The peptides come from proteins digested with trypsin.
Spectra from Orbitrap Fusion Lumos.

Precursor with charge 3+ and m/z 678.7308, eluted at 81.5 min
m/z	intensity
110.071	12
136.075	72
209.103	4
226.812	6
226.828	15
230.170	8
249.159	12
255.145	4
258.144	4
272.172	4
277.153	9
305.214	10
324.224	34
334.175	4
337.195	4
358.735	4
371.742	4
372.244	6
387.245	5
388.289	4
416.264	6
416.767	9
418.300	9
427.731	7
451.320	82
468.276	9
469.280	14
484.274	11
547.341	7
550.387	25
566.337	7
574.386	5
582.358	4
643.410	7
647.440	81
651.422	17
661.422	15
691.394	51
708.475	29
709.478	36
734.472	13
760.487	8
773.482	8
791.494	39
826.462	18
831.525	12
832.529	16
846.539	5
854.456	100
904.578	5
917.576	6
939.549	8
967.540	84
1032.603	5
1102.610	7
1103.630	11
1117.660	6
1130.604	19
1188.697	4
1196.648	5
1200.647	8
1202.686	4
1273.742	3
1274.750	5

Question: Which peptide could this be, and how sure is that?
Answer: [TMTpro]-LESGYLYLGSPVK[TMTpro], probability 0.99

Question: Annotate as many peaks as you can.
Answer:
854.456,b5
967.540,b6
451.320,y1
647.440,y3
136.075,immonium Y
691.394,b4
791.494,y5
324.224,y3^2+
550.387,y2
1130.604,b7
826.462,a5
734.472,y4
249.159,internal YL-28
305.214,intact tag
418.300,b1
277.153,internal YL
939.549,a6
773.482,y5-18
1102.610,a7
547.341,b2
904.578,y6
387.245,y5-18^2+
258.144,internal LGS
582.358,y8-17^2+
334.175,internal GYL
358.735,y4-18^2+
Likely also present: [TMTpro]-VGLSVAVADAHPLLIPR, 3+, precursor 678.08. Ions: y2 272.172, b3 574.386, b4 661.422, y6 708.475, b5 760.487, b6 831.525